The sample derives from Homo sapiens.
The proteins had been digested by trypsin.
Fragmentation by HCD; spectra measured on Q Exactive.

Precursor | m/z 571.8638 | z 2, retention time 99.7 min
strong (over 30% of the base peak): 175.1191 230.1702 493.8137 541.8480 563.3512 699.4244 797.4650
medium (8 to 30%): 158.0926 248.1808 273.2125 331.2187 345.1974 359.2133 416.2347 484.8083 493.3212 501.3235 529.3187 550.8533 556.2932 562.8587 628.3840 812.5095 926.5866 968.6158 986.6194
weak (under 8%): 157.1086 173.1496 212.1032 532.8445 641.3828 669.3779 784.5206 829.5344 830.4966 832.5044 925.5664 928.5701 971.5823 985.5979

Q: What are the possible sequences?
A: [+229.1629]-EGIVALRR - high, 99%

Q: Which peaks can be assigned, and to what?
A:
157.11 → y1-H2O
158.09 → y1-NH3
175.12 → y1
230.17 → whole tag
331.22 → y2
359.21 → b1
416.23 → b2
484.81 → b7++
501.32 → a3
529.32 → b3
562.86 → parent-H2O++
563.35 → parent-NH3++
628.38 → b4
699.42 → b5
784.52 → y7
812.51 → b6
968.62 → b7

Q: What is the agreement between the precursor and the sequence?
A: theoretical_mz=571.8640; error=-0.3 ppm.

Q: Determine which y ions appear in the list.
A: y1, y2 and y7.

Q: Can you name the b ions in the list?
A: b1, b2, b3, b4, b5, b6 and b7.

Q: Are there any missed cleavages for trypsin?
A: 1, on the C-terminal side of R7.